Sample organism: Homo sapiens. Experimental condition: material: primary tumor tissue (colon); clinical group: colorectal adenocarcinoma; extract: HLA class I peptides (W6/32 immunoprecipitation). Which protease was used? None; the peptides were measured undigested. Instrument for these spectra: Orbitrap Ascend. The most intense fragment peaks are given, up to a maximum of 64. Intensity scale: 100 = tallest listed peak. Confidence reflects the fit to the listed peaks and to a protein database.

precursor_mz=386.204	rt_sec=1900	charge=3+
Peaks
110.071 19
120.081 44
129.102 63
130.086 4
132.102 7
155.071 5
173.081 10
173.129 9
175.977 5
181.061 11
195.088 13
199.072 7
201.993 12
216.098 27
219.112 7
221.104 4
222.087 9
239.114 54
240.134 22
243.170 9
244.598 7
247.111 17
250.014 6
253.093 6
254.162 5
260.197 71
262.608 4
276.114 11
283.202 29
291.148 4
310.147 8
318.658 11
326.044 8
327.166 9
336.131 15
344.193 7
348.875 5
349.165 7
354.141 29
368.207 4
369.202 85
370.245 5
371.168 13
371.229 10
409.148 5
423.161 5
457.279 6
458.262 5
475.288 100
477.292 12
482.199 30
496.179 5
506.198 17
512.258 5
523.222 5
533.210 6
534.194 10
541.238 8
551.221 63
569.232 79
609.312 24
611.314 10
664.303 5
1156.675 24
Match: THDQSISQKL (secure, 99%)
Modifications: none | Elemental formula: C48H81N15O18 | Calculated monoisotopic mass: 1155.5884 Da | Matched intensity: 50% | Cleavages seen: 7 of 9 | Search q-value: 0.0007 | Protein: Nuclear pore complex protein Nup205 (NUP205, Q92621) | Location: 938-947 | Order not shown by the fragments: T1-H2, S7-Q8
Labelled peaks:
110.07	imm(H)
132.10	y1
216.10	int QS
221.10	b2-H2O
239.11	b2
243.17	y2-NH3
253.09	int HD
260.20	y2
276.11	b5-H2O++
336.13	b3-H2O
344.19	int SQK
354.14	b3
370.25	y3-H2O
371.23	y3-NH3
457.28	y4-H2O
458.26	y4-NH3
475.29	y4
482.20	b4
541.24	a5
551.22	b5-H2O
569.23	b5
664.30	b6-H2O